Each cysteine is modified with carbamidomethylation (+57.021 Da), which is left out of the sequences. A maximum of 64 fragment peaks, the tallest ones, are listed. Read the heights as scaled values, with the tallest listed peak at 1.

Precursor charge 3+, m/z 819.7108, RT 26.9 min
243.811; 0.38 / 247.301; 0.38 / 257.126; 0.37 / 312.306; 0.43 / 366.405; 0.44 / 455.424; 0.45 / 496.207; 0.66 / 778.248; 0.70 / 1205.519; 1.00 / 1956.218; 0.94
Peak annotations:
ion	m/z
y10	1205.519
b2	257.126
b4-17	496.207
Peptide call: QQQQQQQQQVVQEEDNCVGR
Estimated confidence: 60%
Could also be: other [40%]
Observed mass: 2456.111 Da

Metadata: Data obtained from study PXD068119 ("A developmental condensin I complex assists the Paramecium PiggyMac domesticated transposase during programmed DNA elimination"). The sample was obtained from Paramecium tetraurelia. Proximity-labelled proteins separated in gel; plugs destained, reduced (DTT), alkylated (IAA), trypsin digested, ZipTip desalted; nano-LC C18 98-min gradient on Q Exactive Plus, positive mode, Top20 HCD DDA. Peptides were generated by digestion with trypsin.